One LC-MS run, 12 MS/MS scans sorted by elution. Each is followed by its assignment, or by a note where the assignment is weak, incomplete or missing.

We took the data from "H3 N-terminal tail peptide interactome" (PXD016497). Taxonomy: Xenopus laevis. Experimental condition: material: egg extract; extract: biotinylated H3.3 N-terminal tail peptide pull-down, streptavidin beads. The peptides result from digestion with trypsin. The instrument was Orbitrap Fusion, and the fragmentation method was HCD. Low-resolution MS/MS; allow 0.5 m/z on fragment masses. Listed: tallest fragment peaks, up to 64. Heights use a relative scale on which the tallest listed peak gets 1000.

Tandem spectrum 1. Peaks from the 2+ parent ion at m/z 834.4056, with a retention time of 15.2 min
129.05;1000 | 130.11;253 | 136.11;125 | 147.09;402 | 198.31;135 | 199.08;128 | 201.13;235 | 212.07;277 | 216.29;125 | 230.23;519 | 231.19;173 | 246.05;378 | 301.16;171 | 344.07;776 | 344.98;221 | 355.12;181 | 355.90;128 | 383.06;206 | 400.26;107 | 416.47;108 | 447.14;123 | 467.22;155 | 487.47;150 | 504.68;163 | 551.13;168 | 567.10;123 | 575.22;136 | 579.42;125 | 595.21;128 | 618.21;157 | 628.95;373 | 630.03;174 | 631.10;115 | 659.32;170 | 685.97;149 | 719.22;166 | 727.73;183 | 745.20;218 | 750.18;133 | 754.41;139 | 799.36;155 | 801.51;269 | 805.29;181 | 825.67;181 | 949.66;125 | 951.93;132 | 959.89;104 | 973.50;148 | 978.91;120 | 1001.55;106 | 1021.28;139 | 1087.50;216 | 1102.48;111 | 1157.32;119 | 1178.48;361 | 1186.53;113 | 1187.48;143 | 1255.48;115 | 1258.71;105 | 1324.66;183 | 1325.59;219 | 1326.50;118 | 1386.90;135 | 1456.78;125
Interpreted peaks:
mz,ion
147.09,y1 +K
1324.66,y12
230.23,b2 +TK
344.07,b3 +N
973.50,b9
487.47,b9++
1087.50,b10 +N
1186.53,b11 +V
129.05,y1-H2O
212.07,b2-H2O
595.21,b6-NH3
1255.48,b12-H2O
825.67,p-H2O++
136.11,Imm-Y
Peptide: TKNPNGPTYNVSIC(+31.99)K
Reliability: 0.85
Other possibilities: another sequence or form - 0.15
Mods: dioxidation on C14
Calculated monoisotopic mass: 1666.7985 Da
Backbone bonds with an ion: 6 of 14
Order not fixed by the main ion series: T1-K2, P4-Y9, S12-C14

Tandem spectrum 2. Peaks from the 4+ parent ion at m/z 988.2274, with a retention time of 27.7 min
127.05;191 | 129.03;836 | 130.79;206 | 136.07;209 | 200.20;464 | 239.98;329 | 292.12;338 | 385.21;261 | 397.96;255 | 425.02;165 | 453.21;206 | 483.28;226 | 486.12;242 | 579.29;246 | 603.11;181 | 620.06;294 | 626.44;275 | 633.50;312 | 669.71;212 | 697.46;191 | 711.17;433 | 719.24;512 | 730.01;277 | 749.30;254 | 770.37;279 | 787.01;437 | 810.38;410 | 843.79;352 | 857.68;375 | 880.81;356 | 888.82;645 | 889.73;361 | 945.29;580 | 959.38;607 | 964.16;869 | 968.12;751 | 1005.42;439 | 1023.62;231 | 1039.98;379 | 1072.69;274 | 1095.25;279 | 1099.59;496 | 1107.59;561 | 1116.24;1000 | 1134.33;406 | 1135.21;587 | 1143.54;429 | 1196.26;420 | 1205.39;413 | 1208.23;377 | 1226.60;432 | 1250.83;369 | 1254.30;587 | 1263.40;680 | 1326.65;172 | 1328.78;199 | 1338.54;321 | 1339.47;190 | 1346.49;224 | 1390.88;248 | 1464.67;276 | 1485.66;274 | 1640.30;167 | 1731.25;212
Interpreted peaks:
mz,ion
425.02,y3 +YDK
1099.59,y10
1338.54,y13 +PAA
669.71,y13++
880.81,y17++
945.29,y18++ +K
810.38,y24+++
1263.40,y25++ +P
1250.83,y35+++
200.20,b2 +AQ
620.06,b5 +YKE
719.24,b6 +V
1005.42,b9 +TGQ
1134.33,b10 +E
1095.25,b20++
787.01,b22+++ +PA
1390.88,b26++
129.03,y1-H2O
603.11,b5-NH3
1135.21,b21-H2O++
1346.49,b25-H2O++ or b25-NH3++
1464.67,y28-NH3++ or y28-H2O++
964.16,p-H3PO4++++
136.07,Imm-Y
1339.47,y13 13C
Peptide: AQYKEVTGQEYKPGSAPVQKPASS(+79.97)PAATSSNTALYDK
Reliability: 0.60
Other possibilities: AQYKEVTGQEYKPGSAPVQKPAS(+79.97)SPAATSSNTALYDK - 0.15; AQYKEVTGQEY(+79.97)KPGSAPVQKPASSPAATSSNTALYDK - 0.05; AQYKEVTGQEYKPGS(+79.97)APVQKPASSPAATSSNTALYDK - 0.05; another sequence or form - 0.15
The fragments leave the site open.

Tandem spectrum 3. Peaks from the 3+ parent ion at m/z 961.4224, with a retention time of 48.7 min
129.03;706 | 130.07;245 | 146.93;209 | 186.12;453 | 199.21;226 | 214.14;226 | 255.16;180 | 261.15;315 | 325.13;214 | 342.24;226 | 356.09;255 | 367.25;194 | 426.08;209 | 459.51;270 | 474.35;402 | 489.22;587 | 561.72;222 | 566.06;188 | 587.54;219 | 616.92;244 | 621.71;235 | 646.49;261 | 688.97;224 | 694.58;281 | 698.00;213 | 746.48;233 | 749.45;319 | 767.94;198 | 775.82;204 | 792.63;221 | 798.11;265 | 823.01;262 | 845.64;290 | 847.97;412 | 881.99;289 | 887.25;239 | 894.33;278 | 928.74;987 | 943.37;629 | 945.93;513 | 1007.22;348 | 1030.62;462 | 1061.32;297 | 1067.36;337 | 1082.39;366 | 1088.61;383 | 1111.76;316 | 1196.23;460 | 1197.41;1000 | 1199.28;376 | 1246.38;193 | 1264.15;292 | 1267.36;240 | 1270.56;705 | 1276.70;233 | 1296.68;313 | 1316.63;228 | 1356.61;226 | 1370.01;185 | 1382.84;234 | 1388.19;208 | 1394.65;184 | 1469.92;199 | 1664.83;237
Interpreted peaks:
mz,ion
146.93,y1 +K
261.15,y2 +N
749.45,y6
1082.39,y9 +GFE
1197.41,y20++
1270.56,y21++ +F
214.14,b2 +NV
342.24,b3 +K
489.22,b4 +F
1088.61,b9
928.74,b16++
1067.36,b18++ +FE
1196.23,b20++ +EE
129.03,y1-H2O
325.13,b3-NH3
186.12,a2
792.63,y13++ or y20-H2O+++
Peptide: NVKFPEEEDPLDKEEGFEEEDDNK via the M+1 peak
Reliability: 0.90
Mods: none
Calculated monoisotopic mass: 2880.2461 Da
Backbone bonds with an ion: 10 of 23
Order not fixed by the main ion series: N1-V2, P5-D9, P10-E15, F17-E18

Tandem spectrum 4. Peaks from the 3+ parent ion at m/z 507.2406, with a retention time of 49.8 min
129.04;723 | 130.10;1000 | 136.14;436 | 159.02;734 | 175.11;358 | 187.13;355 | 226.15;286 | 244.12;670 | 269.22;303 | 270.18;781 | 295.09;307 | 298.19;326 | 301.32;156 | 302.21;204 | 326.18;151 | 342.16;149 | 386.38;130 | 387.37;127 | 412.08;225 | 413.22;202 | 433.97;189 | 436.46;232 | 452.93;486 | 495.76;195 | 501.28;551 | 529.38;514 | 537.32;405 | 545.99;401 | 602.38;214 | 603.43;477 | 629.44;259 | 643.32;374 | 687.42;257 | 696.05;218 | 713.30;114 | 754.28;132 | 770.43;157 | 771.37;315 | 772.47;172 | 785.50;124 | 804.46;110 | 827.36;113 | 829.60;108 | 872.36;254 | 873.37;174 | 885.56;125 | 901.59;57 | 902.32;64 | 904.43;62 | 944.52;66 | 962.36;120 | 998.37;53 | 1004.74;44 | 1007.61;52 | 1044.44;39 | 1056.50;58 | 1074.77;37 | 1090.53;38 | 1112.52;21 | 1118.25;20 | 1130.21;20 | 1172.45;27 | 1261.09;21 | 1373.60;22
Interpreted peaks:
mz,ion
244.12,y2 +PK
643.32,y5 +GRW
771.37,y6 +Q
386.38,y6++
872.36,y7 +T
436.46,y7++
603.43,y9++ +DW(+31.99)
696.05,y10++ +W
1373.60,b10
129.04,y1-H2O
226.15,y2-H2O
754.28,y6-NH3
412.08,b3-H2O or y3-H2O
545.99,y8++ or b8++
687.42,b10++ or y10-H2O++
501.28,p-H2O+++
159.02,Imm-W
772.47,y6 13C
873.37,y7 13C
Peptide: QWDW(+31.99)TQGRWPK
Reliability: 0.85
Other possibilities: another sequence or form - 0.15
Mods: dioxidation on W4
Calculated monoisotopic mass: 1518.7004 Da
Backbone bonds with an ion: 7 of 10
Order not fixed by the main ion series: D3-W4, G7-W9

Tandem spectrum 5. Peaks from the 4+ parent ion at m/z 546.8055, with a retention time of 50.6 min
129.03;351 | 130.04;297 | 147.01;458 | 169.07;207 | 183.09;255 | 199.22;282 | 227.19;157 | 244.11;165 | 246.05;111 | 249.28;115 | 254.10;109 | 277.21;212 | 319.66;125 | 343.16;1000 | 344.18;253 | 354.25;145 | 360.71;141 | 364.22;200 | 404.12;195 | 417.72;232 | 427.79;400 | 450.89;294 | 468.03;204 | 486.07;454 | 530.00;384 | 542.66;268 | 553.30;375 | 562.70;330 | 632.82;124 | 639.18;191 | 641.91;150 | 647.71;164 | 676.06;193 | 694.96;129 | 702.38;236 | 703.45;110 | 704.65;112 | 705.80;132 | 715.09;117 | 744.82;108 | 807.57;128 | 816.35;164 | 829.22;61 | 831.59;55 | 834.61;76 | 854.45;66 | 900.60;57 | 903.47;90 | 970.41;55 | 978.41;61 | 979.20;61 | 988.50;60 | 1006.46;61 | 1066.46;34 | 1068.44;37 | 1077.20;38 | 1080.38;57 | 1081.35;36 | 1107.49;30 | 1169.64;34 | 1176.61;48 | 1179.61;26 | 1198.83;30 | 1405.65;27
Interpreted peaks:
mz,ion
147.01,y1 +K
246.05,y2 +V
343.16,y3 +P
553.30,y5 +PI
277.21,y5++
744.82,y14++
829.22,y16++ +LG
227.19,b2 +LL
364.22,b3 +H
183.09,b3++
1080.38,b9
1179.61,b10 +V
450.89,b12+++ +NG
129.03,y1-H2O
988.50,y10-NH3
807.57,b15-H2O++
199.22,a2
417.72,b7++ or y8++
676.06,y13++ or b12++
1081.35,b9 13C
Peptide: LLHYLGHVM(+15.99)VNGPT(-18.01)TPIPVK
Reliability: 0.40
Other possibilities: LLHYLGHVM(+15.99)VNGPTT(-18.01)PIPVK - 0.40; another sequence or form - 0.20
The fragments leave the site open.

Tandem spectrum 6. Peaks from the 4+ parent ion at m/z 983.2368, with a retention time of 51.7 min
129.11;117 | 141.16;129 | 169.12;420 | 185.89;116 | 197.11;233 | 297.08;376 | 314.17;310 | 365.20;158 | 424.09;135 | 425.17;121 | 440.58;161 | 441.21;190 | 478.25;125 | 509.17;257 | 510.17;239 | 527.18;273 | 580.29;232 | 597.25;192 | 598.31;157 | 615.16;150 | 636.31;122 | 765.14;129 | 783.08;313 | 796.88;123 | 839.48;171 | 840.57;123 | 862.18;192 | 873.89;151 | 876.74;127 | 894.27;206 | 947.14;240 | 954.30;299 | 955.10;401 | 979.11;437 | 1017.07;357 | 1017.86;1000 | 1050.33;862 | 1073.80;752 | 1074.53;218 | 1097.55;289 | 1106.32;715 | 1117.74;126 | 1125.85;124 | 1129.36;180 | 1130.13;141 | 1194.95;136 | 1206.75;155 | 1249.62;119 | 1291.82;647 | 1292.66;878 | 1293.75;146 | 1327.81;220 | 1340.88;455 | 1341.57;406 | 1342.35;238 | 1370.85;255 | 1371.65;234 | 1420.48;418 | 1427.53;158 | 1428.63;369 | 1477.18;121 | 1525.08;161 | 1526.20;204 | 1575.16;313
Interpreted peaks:
mz,ion
954.30,y10
1341.57,y14
1129.36,y22++
1340.88,y26++
894.27,y26+++
1526.20,y30++
1017.86,y30+++
1073.80,y32+++ +AP
314.17,b3 +QGQ
615.16,b6 +ETA
129.11,y1-H2O
1370.85,y28-H3PO4++
297.08,b3-NH3
527.18,b5-NH3
597.25,b6-H2O
765.14,b8-H2O
1074.53,b11-H2O
1428.63,b15-H2O
1117.74,b22-H2O++
185.89,b2 or y2-H2O
783.08,b8 or y16++
839.48,y9 or y18-H3PO4++
862.18,b9-H2O or y25+++
1291.82,y25++ or y26-H3PO4++
Peptide: QGQETAPAPVLSAPVLNKPKKPLGS(+79.97)GNTDDSFAGGSEGK
Reliability: 0.30
Other possibilities: QGQETAPAPVLS(+79.97)APVLNKPKKPLGSGNTDDSFAGGSEGK - 0.25; QGQETAPAPVLSAPVLNKPKKPLGSGNT(+79.97)DDSFAGGSEGK - 0.10; QGQETAPAPVLSAPVLNKPKKPLGSGNTDDSFAGGS(+79.97)EGK - 0.05; another sequence or form - 0.30
The fragments leave the site open.

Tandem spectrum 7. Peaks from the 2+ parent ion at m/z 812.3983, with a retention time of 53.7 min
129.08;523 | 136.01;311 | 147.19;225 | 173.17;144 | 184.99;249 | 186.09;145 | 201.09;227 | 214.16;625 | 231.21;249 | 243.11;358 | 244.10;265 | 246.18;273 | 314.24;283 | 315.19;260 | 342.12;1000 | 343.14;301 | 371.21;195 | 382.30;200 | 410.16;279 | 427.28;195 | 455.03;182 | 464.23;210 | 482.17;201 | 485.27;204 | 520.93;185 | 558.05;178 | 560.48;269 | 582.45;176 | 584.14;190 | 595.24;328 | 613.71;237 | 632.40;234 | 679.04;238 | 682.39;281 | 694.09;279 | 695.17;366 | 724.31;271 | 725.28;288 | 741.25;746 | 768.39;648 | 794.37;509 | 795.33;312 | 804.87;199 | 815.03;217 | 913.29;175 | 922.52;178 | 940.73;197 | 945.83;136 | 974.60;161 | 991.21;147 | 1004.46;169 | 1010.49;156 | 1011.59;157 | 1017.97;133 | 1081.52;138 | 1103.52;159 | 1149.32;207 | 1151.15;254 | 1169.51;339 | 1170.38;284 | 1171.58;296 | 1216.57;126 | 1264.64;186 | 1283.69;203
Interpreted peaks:
mz,ion
147.19,y1 +K
482.17,y4 +EAC(+31.99)
595.24,y5 +L
682.39,y6 +S
1169.51,y11
214.16,b2 +VN
342.12,b3 +Q
129.08,y1-H2O
314.24,a3
427.28,a4
1011.59,y9 or b10-H2O
1170.38,y11 13C
Peptide: VNQIGTVTESLEAC(+31.99)K
Reliability: 0.85
Other possibilities: another sequence or form - 0.15
Mods: dioxidation on C14
Calculated monoisotopic mass: 1622.7822 Da
Backbone bonds with an ion: 7 of 14
Order not fixed by the main ion series: V1-N2, G5-E9, E12-C14

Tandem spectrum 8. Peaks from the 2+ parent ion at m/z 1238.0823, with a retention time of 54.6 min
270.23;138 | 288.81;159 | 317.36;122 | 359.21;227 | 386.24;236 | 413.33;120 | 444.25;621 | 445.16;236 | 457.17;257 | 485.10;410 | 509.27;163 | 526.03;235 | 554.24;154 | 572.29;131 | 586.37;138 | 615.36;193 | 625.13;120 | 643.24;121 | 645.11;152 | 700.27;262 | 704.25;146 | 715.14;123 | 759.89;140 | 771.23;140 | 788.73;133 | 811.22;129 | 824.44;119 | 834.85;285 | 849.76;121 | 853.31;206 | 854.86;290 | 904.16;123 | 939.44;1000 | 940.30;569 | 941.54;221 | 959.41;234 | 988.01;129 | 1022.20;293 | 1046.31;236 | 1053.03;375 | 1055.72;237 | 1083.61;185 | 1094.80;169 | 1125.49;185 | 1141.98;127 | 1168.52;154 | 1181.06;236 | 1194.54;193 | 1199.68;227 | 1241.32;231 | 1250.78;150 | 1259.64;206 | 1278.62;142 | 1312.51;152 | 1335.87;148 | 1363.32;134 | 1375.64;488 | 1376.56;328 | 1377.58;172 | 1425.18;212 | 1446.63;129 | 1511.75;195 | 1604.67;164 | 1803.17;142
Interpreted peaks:
mz,ion
444.25,y4
586.37,y6 +AA
643.24,y7 +G
700.27,y8 +G
771.23,y9 +A
939.44,y11 +PA
1278.62,y14 +AST(+79.97)
1375.64,y15 +P
1446.63,y16 +A
1604.67,y18 +SA
1094.80,y25++
824.44,y10-H2O
270.23,b3-H2O
853.31,b10-H2O
359.21,a4
445.16,y4 13C
940.30,y11 13C
1376.56,y15 13C
Peptide: LSSVPCGGAVSAAPAST(+79.97)PAAGGAAPAEK
Reliability: 0.80
Other possibilities: LSSVPCGGAVSAAPAS(+79.97)TPAAGGAAPAEK - 0.10
The fragments leave the site open.

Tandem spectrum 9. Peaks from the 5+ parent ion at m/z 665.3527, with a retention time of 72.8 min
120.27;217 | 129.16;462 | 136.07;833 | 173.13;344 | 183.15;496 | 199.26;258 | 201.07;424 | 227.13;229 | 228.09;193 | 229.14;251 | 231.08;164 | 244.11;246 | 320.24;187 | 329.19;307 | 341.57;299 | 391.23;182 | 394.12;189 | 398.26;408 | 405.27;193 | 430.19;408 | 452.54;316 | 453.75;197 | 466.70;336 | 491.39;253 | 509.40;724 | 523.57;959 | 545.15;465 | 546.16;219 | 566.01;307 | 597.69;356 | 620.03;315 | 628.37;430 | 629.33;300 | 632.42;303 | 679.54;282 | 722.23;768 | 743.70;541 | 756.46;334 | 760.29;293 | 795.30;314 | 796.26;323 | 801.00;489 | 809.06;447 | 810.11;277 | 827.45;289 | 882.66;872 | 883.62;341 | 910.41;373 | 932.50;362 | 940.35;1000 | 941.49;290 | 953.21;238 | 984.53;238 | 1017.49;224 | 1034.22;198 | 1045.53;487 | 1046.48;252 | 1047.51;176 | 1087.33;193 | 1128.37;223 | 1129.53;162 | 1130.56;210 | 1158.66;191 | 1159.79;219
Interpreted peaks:
mz,ion
329.19,y3 +PGR
430.19,y4 +T
545.15,y5 +D
341.57,y6++ +H
795.30,y7 +L
398.26,y7++
910.41,y8 +D
491.39,y9++ +A
1128.37,y10 +F
827.45,y15++
597.69,y16+++ +H
1034.22,y18++ +IY
722.23,y19+++ +P
932.50,b7
466.70,b7++
1045.53,b8 +L
1158.66,b9 +L
628.37,b10++ or a5
984.53,b16++ or y25+++
136.07,Imm-Y
546.16,y5 13C
1046.48,b8 13C
1129.53,y10 13C
Peptide: LKEREEFLLPIYHQVAVQFADLHDTPGR via the M+1 peak
Reliability: 0.70
Other possibilities: LKEREEFLLPIYHQVAVQ(+0.98)FADLHDTPGR - 0.15; another sequence or form - 0.15

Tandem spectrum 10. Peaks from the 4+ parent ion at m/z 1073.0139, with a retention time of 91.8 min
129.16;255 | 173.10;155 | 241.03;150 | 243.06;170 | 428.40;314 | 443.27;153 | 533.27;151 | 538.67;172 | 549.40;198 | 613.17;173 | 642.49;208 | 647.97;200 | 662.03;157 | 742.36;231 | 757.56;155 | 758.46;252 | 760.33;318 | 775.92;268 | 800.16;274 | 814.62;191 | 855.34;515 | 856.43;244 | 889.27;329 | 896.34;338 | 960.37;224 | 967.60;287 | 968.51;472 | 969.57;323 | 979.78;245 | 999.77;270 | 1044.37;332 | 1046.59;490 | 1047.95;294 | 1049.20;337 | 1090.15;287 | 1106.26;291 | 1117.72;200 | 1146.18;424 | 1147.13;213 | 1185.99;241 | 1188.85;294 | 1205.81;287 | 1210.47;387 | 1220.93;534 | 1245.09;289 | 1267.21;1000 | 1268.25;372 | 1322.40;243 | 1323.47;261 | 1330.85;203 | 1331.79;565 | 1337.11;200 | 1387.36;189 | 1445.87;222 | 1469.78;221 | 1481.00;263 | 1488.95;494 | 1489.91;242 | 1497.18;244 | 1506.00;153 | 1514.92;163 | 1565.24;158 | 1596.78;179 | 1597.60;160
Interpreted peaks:
mz,ion
533.27,y4
760.33,y6 +NL
889.27,y7 +E
896.34,y15++
1146.18,y19++
1210.47,y20++ +Q
1267.21,y21++ +N
1488.95,y25++
1337.11,y34+++
443.27,b4
613.17,b6 +GL
742.36,b7 +E
855.34,b8 +L
428.40,b8++
968.51,b9 +L
549.40,b10++ +E
814.62,b15++
999.77,b18++ +QNQ
960.37,y16++ or b25-H2O+++
856.43,b8 13C
969.57,b9 13C
Peptide: AAHYGLELLESQSDLQNQLEEQRNEMTGTIENLEQEK via the M+1 peak
Reliability: 0.80
Other possibilities: another sequence or form - 0.20

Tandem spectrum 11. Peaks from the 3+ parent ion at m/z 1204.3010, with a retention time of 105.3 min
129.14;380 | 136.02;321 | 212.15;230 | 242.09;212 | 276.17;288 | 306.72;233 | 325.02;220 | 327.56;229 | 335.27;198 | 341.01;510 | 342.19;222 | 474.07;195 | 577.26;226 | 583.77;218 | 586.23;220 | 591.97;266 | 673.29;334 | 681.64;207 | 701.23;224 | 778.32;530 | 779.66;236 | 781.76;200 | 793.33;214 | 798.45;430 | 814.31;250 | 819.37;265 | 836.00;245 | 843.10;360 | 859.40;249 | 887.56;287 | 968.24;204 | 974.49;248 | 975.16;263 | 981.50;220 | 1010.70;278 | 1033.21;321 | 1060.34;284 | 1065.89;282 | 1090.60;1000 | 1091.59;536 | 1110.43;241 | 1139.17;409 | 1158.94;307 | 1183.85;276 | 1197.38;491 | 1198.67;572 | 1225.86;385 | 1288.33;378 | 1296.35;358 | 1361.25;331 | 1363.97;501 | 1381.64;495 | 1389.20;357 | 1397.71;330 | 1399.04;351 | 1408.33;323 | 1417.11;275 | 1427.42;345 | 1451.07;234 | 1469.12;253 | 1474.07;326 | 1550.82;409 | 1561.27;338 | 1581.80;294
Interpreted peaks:
mz,ion
276.17,y2 +EK
327.56,y5++ +TIY
1090.60,y9
1581.80,y13
1417.11,y24++
778.32,b7
591.97,b11++
673.29,b12++ +Y
129.14,y1-H2O
136.02,Imm-Y
1091.59,y9 13C
Peptide: INNLSHVPPPLYTEPNEISQYLPVIQTIYEK via the M+1 peak
Reliability: 0.90
Mods: none
Calculated monoisotopic mass: 3608.8767 Da
Backbone bonds with an ion: 7 of 30
Order not fixed by the main ion series: I1-V7, P8-L11, T13-I18, S19-L22, P23-Q26, T27-Y29, E30-K31

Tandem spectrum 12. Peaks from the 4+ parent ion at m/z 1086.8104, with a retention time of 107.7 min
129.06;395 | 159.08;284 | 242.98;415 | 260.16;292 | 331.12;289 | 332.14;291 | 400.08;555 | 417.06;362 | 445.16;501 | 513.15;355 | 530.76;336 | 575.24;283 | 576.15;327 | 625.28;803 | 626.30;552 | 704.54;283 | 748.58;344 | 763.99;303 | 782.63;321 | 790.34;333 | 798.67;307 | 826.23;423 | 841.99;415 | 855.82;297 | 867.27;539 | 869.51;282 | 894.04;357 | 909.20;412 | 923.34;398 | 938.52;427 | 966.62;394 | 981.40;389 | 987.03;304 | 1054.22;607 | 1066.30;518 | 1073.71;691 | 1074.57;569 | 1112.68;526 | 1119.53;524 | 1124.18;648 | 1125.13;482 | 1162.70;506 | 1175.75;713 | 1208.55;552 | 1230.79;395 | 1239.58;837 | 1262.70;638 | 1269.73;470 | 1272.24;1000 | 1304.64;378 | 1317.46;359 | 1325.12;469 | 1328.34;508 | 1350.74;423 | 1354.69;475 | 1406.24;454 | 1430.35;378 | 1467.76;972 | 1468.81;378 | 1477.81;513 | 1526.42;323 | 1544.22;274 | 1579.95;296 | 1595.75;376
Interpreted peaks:
mz,ion
1112.68,y9
1579.95,y28++
129.06,y1-H2O
Peptide: LLDIITEEGNSDGGIVVEDCLLLIQSLLKHNNSNQNFFK via the M+1 peak
Reliability: 0.30
Other possibilities: another sequence or form - 0.70